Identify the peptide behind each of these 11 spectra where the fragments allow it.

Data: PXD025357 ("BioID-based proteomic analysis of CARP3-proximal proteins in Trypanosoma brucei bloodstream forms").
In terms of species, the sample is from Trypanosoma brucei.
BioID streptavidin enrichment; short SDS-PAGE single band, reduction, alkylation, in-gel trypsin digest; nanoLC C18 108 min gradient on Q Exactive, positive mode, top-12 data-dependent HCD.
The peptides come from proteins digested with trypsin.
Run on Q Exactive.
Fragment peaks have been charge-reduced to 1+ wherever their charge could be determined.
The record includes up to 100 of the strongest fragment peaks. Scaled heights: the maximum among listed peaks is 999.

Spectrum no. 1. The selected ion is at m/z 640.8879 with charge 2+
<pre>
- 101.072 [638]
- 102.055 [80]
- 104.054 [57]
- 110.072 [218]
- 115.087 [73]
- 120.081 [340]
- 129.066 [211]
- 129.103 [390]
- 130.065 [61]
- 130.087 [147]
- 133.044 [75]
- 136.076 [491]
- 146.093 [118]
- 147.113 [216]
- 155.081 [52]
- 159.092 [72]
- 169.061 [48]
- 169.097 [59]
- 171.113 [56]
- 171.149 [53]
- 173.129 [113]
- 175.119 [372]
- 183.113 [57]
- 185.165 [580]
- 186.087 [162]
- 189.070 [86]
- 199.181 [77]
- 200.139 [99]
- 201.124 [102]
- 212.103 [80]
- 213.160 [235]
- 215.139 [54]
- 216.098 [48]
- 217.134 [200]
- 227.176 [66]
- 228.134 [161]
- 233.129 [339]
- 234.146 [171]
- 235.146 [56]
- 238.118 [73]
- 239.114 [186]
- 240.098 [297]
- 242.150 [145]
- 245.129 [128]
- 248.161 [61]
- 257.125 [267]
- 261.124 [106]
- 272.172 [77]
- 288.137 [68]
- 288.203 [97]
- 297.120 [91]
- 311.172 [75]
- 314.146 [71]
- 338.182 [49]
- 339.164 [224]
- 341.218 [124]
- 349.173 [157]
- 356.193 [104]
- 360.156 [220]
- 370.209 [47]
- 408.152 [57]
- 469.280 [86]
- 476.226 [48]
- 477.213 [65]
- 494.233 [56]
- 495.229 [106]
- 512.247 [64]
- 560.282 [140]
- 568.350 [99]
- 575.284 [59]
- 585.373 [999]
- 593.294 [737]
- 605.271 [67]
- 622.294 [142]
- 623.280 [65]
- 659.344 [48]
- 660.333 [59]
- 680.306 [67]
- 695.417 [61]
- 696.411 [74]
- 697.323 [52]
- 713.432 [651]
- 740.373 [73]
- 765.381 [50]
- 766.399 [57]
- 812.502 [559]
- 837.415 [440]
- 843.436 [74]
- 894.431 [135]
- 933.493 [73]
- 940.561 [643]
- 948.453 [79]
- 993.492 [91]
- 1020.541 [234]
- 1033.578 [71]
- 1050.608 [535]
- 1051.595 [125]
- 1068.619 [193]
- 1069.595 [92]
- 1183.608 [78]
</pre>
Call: VLQQVQPSLIR
Confidence: firm
Modified residues: none | Chemical formula: C57H101N17O16 | Share of listed intensity explained: 38% | Order not shown by the fragments: V1-L2, P7-L9
Fragment matches:
ion	m/z
y1	175.119
y2	288.203
y5	585.373
y6	713.432
y7	812.502
y8	940.561
y9	1068.619
b2	213.160
b3	341.218
b4	469.280
b5	568.350
b6	696.411
y6-H2O	695.417
y9-H2O	1050.608
y9-NH3	1051.595
a2	185.165
internal QQV	356.193
internal LQQ	370.209
imm(Q)	101.072

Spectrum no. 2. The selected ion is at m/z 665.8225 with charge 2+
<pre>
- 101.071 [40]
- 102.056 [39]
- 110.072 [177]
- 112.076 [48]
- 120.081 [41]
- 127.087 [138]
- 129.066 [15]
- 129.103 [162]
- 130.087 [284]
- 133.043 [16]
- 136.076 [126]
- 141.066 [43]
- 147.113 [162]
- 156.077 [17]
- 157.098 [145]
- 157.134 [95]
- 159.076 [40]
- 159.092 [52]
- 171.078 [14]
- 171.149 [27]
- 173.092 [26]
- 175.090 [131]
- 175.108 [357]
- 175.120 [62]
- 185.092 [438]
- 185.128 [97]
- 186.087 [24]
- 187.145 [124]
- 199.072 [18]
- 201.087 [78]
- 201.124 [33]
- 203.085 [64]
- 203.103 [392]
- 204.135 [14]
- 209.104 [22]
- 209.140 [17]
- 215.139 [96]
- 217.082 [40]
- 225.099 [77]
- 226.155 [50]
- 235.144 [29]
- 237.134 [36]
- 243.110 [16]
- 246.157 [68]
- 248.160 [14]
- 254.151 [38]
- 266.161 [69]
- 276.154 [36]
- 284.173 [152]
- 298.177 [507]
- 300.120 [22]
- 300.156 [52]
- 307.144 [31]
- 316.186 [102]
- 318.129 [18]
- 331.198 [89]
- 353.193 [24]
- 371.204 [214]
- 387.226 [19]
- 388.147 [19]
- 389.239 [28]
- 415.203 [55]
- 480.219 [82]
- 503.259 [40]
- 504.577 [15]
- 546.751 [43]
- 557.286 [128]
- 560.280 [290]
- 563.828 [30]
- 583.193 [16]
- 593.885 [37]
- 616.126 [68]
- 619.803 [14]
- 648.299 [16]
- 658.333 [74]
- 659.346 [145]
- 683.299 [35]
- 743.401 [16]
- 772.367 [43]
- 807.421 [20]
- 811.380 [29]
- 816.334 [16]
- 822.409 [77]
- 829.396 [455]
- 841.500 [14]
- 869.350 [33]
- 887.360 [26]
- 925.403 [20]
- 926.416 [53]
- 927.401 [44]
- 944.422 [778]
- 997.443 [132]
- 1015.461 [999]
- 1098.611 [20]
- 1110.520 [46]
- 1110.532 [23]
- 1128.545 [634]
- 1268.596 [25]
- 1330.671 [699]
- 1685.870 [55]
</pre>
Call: TTLADGNTWSHK
Confidence: firm
Modified residues: none | Chemical formula: C57H87N17O20 | Share of listed intensity explained: 66% | Order not shown by the fragments: none
Fragment matches:
ion	m/z
y1	147.113
y2	284.173
y3	371.204
y4	557.286
y5	658.333
y6	772.367
y7	829.396
y7^2+	415.203
y8	944.422
y9	1015.461
y10	1128.545
b2	203.103
b3	316.186
b4	387.226
y1-H2O	129.103
y1-NH3	130.087
y2-H2O	266.161
y3-H2O	353.193
y7-H2O	811.380
y8-H2O	926.416
y8-NH3	927.401
y9-H2O	997.443
y10-H2O	1110.532
b2-H2O	185.092
b3-H2O	298.177
a2	175.108
internal LA-CO	157.134
internal LA	185.128
internal TL-CO	187.145
internal TL	215.139
internal SH	225.099
internal LAD	300.156
internal DGNT	388.147
imm(H)	110.072
imm(W)	159.092

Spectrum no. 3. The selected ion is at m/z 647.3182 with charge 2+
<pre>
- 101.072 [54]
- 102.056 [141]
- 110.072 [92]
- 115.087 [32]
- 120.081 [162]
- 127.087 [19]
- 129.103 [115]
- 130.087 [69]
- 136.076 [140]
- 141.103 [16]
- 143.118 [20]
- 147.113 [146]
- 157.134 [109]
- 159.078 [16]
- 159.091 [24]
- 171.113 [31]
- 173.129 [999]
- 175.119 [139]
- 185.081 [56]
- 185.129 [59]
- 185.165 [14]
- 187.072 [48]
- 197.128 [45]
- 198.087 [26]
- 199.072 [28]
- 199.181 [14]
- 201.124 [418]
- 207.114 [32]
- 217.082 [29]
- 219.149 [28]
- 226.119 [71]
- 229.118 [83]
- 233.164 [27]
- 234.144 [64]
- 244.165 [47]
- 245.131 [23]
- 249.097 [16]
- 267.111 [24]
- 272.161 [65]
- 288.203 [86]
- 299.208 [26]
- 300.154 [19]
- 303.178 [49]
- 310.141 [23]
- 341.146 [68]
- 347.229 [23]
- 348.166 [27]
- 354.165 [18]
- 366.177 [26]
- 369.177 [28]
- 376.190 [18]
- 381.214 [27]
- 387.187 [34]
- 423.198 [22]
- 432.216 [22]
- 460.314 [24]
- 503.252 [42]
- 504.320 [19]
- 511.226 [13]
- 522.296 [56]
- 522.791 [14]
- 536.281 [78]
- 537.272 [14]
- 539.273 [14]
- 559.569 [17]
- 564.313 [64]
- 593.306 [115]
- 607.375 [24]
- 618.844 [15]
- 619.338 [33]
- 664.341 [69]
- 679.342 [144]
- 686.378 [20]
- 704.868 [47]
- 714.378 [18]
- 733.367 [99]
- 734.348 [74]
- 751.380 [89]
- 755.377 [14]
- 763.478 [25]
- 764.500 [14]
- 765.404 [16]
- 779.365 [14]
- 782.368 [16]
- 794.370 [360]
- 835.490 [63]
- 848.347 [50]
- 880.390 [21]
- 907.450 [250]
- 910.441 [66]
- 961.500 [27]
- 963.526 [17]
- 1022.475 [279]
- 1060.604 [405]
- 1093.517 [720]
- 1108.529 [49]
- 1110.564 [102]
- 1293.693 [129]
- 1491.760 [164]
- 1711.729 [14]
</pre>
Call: SIADIDDFELR
Confidence: firm
Modified residues: none | Chemical formula: C56H88N14O21 | Share of listed intensity explained: 54% | Order not shown by the fragments: S1-I2, F8-E9
Fragment matches:
ion	m/z
y1	175.119
y2	288.203
y4	564.313
y5	679.342
y6	794.370
y7	907.450
y8	1022.475
y9	1093.517
b2	201.124
b3	272.161
b4	387.187
b4-H2O	369.177
a2	173.129
a3	244.165
internal IA-CO	157.134
internal AD-CO	159.078
internal IA	185.129
internal AD	187.072
internal DI	229.118
internal IAD	300.154
imm(E)	102.056
imm(F)	120.081

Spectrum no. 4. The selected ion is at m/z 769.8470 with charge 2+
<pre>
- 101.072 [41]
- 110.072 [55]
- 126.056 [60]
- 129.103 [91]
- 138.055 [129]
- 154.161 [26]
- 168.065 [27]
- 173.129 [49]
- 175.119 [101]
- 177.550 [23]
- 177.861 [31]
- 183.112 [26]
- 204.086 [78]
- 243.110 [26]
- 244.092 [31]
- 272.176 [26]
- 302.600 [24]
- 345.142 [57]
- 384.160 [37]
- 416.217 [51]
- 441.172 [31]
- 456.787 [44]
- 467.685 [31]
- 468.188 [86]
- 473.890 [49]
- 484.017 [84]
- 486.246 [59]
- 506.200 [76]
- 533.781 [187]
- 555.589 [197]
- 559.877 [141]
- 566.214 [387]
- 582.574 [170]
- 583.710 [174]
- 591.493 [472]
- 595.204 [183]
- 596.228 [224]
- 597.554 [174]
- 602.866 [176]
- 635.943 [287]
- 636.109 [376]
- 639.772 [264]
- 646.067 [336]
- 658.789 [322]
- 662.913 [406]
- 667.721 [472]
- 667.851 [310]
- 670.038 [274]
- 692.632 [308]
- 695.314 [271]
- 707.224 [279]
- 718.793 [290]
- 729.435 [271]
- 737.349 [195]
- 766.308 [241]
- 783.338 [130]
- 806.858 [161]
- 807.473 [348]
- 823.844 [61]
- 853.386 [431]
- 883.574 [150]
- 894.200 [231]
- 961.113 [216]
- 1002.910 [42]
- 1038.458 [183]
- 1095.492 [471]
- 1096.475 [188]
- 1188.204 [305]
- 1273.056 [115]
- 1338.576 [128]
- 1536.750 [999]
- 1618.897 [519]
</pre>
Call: VTDGAGGQSASSSMQR
Confidence: good
Modified residues: none | Chemical formula: C58H99N21O26S | Share of listed intensity explained: 13% | Order not shown by the fragments: V1-T2, D3-A5, G7-Q8, S9-A10, S11-Q15
Fragment matches:
ion	m/z
y1	175.119
y6	695.314
y8	853.386
y10	1038.458
y11	1095.492
y14	1338.576
b2-H2O	183.112
a2	173.129
imm(Q)	101.072

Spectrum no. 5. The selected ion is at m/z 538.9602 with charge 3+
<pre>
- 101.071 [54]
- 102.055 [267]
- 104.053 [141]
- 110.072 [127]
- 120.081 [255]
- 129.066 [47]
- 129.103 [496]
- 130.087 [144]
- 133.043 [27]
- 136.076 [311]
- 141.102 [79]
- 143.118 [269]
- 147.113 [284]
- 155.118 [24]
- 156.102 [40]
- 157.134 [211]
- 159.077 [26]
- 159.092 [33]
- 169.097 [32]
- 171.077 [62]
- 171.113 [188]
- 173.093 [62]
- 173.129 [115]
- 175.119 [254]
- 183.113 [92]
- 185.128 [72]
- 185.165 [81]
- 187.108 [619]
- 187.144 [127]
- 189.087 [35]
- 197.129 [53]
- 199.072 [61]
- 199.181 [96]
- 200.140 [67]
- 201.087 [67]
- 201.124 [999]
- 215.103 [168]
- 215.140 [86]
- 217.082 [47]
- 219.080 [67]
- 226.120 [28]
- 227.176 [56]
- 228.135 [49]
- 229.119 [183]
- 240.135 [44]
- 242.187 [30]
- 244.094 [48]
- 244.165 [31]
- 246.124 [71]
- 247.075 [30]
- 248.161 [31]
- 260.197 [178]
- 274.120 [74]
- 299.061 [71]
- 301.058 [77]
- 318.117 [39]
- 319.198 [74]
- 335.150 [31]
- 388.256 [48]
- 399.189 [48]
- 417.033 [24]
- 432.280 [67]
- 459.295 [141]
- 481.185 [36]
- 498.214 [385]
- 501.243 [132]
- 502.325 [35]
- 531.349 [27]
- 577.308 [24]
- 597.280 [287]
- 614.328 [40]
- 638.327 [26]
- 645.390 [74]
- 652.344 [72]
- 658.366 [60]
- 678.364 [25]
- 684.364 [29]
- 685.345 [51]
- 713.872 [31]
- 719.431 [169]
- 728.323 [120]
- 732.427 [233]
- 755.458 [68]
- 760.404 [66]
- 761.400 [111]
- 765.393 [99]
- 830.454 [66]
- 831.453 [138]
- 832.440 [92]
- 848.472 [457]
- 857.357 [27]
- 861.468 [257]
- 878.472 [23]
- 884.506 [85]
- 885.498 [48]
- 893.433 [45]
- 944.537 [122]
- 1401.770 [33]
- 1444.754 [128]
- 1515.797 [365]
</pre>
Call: VAENEKLAEELELK
Confidence: firm
Modified residues: none | Chemical formula: C70H119N17O26 | Share of listed intensity explained: 24% | Order not shown by the fragments: N4-K6, L11-E12
Fragment matches:
ion	m/z
y1	147.113
y2	260.197
y4	502.325
y6	760.404
y7	831.453
y8	944.537
y11^2+	658.366
y12	1444.754
y13	1515.797
b2	171.113
y1-H2O	129.103
y1-NH3	130.087
y2-H2O	242.187
y12-H2O^2+	713.872
a2	143.118
imm(E)	102.055

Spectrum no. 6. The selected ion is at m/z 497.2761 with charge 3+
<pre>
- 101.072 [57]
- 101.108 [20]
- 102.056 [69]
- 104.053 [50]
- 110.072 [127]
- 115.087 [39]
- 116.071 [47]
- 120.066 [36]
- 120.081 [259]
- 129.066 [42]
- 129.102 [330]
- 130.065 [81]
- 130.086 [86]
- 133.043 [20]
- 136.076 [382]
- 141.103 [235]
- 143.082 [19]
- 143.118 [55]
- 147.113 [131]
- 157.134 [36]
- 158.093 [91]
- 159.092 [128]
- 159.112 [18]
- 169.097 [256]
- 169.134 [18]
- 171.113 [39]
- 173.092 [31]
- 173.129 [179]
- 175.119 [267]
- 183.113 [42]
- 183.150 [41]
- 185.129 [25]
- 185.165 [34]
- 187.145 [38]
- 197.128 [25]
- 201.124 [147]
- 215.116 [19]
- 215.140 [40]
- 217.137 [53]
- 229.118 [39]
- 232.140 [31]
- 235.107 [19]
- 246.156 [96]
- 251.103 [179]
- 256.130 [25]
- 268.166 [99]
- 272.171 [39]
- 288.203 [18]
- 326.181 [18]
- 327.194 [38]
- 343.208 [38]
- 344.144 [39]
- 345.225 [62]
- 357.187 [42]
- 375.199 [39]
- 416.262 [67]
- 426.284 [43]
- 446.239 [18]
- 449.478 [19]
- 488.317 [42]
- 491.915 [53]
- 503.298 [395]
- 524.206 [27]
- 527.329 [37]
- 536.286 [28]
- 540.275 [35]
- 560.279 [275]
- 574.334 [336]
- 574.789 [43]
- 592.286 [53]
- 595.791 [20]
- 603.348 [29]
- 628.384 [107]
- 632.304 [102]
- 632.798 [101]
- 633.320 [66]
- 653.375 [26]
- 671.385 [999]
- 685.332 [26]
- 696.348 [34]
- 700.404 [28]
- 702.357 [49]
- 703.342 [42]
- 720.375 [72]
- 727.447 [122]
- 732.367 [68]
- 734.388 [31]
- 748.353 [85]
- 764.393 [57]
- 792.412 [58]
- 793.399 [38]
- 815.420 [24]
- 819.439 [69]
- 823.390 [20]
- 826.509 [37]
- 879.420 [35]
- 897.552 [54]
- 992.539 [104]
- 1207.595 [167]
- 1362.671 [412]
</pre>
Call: VKFNGSSVPASAIGR
Confidence: firm
Modified residues: none | Chemical formula: C65H108N20O20 | Share of listed intensity explained: 33% | Order not shown by the fragments: V1-S7
Fragment matches:
ion	m/z
y1	175.119
y2	232.140
y3	345.225
y4	416.262
y5	503.298
y6	574.334
y7	671.385
b7	720.375
b8	819.439
y1-NH3	158.093
y2-NH3	215.116
y7-H2O	653.375
y7-H2O^2+	327.194
b7-H2O	702.357
b7-NH3	703.342
internal PAS	256.130
internal VPA	268.166
imm(K)	101.108
imm(F)	120.081

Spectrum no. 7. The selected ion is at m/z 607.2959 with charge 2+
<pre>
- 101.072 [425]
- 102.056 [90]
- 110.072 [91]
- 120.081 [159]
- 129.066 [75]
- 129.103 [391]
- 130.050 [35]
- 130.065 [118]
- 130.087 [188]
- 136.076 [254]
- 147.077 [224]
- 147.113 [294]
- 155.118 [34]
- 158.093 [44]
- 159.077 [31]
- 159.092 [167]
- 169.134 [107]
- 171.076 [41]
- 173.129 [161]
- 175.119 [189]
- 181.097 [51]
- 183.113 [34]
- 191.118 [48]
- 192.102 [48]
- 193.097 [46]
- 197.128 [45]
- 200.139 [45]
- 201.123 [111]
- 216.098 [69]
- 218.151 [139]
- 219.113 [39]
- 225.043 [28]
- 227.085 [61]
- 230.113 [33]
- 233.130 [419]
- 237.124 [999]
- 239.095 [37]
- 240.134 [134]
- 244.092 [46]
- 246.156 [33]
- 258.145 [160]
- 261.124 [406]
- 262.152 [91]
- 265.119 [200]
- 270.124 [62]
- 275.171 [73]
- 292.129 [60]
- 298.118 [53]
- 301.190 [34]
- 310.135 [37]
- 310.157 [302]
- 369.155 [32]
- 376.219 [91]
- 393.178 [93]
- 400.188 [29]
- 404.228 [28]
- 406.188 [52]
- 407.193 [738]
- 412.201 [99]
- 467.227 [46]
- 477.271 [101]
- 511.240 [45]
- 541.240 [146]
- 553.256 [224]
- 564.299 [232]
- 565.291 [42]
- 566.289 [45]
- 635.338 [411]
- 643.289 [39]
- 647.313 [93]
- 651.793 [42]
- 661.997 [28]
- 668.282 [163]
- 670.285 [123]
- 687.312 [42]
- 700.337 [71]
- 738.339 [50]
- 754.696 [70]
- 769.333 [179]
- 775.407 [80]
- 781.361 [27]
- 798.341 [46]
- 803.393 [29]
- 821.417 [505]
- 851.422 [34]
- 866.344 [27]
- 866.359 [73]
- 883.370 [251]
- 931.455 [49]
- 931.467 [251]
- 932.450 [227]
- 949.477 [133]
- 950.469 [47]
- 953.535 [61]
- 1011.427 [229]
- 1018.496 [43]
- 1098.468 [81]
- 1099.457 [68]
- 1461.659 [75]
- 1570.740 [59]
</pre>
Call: TYQWASTTQK
Confidence: firm
Modified residues: none | Chemical formula: C54H80N14O18 | Share of listed intensity explained: 41% | Order not shown by the fragments: T1-Y2
Fragment matches:
ion	m/z
y1	147.113
y2	275.171
y3	376.219
y4	477.271
y5	564.299
y6	635.338
y7	821.417
y8	949.477
b2	265.119
b3	393.178
y1-H2O	129.103
y1-NH3	130.087
y2-NH3	258.145
y8-H2O	931.467
y8-NH3	932.450
a2	237.124
imm(Q)	101.072
imm(Y)	136.076
imm(W)	159.092

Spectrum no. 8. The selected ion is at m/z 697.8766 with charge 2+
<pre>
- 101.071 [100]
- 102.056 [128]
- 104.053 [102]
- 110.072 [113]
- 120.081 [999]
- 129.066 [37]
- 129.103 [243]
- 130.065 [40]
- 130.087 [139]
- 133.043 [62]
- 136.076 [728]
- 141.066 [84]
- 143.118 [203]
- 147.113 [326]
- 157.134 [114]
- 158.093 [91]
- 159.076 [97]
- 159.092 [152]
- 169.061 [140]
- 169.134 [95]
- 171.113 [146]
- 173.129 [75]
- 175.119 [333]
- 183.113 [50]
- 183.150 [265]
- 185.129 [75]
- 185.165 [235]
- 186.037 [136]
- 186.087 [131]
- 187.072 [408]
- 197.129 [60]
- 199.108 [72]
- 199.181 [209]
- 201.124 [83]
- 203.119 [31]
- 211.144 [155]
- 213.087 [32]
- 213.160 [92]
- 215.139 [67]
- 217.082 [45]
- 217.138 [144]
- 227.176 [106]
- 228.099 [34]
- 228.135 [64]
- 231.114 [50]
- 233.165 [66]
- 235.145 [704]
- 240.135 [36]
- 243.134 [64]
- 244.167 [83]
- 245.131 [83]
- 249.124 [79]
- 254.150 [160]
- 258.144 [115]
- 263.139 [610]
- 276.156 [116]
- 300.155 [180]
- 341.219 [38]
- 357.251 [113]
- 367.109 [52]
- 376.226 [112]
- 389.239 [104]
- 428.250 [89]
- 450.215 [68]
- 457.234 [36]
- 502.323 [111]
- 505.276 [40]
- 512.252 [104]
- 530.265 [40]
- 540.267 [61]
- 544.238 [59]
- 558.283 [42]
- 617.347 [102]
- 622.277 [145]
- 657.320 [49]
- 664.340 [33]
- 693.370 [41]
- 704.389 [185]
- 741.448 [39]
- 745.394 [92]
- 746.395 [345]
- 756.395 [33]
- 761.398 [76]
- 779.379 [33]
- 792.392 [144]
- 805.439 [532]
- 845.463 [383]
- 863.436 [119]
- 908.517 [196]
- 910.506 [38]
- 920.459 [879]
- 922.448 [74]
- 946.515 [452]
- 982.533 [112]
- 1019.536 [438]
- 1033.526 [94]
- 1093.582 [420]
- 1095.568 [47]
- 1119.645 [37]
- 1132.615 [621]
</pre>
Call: YVIVDTPWVFR
Confidence: firm
Modified residues: none | Chemical formula: C69H99N15O16 | Share of listed intensity explained: 40% | Order not shown by the fragments: Y1-V2, P7-F10
Fragment matches:
ion	m/z
y1	175.119
y5	704.389
y6	805.439
y7	920.459
y8	1019.536
y9	1132.615
b2	263.139
b3	376.226
y1-NH3	158.093
b2-H2O	245.131
a2	235.145
imm(F)	120.081
imm(Y)	136.076
imm(W)	159.092

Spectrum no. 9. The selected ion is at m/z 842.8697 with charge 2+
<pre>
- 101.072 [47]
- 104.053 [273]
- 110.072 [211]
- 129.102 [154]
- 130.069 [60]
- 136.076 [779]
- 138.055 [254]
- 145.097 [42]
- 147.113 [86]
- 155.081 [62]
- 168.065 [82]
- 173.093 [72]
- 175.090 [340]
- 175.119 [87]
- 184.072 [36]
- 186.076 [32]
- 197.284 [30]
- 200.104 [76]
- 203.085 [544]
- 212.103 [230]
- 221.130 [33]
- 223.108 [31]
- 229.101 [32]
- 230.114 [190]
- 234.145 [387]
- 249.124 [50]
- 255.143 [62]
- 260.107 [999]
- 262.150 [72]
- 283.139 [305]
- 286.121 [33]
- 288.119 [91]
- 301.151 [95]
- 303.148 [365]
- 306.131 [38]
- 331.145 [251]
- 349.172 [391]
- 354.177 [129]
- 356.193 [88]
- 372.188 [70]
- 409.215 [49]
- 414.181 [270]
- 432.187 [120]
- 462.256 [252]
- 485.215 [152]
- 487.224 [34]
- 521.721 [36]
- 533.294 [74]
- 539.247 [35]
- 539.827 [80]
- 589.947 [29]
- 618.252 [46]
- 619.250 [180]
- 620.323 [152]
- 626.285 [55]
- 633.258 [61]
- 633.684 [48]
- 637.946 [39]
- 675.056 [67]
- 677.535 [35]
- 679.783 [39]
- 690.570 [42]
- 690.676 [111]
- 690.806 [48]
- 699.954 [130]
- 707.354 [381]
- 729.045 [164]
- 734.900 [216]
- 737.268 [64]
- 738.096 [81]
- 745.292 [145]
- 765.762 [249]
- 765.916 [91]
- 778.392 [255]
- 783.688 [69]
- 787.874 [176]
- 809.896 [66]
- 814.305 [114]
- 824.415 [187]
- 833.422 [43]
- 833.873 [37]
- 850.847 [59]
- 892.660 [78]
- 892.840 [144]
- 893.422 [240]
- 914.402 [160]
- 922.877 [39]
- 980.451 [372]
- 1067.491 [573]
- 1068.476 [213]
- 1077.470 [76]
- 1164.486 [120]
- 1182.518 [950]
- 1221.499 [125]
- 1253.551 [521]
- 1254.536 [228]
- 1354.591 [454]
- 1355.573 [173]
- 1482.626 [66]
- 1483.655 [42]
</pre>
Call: MAGATADSSDASSAIDSK
Confidence: firm
Modified residues: none | Chemical formula: C65H109N19O31S | Share of listed intensity explained: 59% | Order not shown by the fragments: M1-A2
Fragment matches:
ion	m/z
y1	147.113
y2	234.145
y3	349.172
y4	462.256
y5	533.294
y6	620.323
y7	707.354
y8	778.392
y9	893.422
y10	980.451
y11	1067.491
y12	1182.518
y13	1253.551
y14	1354.591
b2	203.085
b3	260.107
b4	331.145
b5	432.187
b7	618.252
y1-H2O	129.102
y12-H2O	1164.486
b5-H2O	414.181
b6-H2O	485.215
a2	175.090
a4	303.148
precursor-H2O^2+	833.873
internal AT-CO	145.097
internal AT-H2O	155.081
internal AT	173.093
internal AGA	200.104
internal GAT-H2O	212.103
internal GAT	230.114
internal TAD	288.119
internal AGAT	301.151
imm(M)	104.053

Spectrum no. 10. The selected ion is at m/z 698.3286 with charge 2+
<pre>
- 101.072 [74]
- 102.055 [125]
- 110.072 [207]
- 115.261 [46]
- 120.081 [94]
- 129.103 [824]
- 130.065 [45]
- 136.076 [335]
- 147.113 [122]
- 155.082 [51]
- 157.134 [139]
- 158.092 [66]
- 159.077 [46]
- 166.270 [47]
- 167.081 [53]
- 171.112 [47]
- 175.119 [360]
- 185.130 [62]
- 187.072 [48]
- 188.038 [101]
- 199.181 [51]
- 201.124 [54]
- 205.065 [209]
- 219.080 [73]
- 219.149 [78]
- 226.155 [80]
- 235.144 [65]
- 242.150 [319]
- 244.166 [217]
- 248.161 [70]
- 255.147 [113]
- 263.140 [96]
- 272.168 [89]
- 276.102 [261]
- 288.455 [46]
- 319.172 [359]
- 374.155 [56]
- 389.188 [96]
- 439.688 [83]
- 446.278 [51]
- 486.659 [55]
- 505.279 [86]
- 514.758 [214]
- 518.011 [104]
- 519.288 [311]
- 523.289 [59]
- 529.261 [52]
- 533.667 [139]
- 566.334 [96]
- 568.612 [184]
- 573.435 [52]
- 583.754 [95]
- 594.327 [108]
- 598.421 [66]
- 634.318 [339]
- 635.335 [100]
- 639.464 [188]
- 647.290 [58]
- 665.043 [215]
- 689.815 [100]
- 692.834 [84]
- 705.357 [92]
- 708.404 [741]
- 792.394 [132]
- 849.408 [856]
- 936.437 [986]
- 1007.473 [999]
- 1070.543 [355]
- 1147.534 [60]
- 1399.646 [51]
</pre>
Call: IAGM(+15.99)ASGSADSLSGR
Confidence: firm
Modified residues: oxidation on M4 | Chemical formula: C54H94N18O23S | Share of listed intensity explained: 48% | Order not shown by the fragments: I1-A2, S11-L12, S13-G14
Fragment matches:
ion	m/z
y1	175.119
y3	319.172
y5	519.288
y6	634.318
y7	705.357
y8	792.394
y9	849.408
y10	936.437
y11	1007.473
b2	185.130
b3	242.150
b4	389.188
y1-NH3	158.092
y13-CH4SO	1147.534
a2	157.134
precursor-NH3^2+	689.815
internal AS	159.077
internal AD	187.072
internal SL	201.124
internal GM(+15.99)	205.065
internal M(+15.99)A	219.080
internal AGM(+15.99)	276.102

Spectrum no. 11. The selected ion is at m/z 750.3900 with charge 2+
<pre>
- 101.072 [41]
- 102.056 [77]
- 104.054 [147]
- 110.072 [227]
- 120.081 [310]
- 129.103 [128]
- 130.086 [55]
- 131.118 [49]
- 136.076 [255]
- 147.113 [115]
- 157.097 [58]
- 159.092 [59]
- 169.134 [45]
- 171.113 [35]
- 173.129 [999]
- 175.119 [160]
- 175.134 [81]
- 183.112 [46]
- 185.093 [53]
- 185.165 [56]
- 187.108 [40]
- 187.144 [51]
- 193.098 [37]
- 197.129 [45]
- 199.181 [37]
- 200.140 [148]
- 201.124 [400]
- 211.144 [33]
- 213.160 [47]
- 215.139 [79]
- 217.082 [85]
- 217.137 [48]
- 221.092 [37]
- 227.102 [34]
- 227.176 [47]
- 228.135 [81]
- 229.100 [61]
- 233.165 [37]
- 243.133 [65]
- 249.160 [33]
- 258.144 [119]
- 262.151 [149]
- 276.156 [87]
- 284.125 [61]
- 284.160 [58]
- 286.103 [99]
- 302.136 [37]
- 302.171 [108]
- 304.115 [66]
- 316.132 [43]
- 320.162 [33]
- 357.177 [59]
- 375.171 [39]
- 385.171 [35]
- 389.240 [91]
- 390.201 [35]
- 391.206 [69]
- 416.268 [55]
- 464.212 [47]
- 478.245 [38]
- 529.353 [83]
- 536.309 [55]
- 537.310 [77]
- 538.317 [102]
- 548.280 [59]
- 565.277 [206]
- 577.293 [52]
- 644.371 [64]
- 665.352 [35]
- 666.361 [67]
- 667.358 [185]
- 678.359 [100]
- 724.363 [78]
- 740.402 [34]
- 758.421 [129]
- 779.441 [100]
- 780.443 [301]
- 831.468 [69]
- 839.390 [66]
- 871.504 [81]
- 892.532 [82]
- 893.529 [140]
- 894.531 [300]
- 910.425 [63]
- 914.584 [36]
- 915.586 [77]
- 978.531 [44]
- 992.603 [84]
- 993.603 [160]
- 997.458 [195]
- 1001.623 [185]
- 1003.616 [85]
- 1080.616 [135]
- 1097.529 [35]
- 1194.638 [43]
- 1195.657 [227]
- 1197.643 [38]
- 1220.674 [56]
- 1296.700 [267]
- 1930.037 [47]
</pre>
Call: GYVAMFAVIPEFR
Confidence: fair
Competing matches: LTDYRSVFELEK (speculative)
The evidence is split between these peptides.
Fragment matches (first sequence):
ion	m/z
y1	175.119
y4	548.280
y7	831.468
y8	978.531
b2	221.092
b3	320.162
a2	193.098
imm(E)	102.056
imm(M)	104.054
imm(F)	120.081
imm(Y)	136.076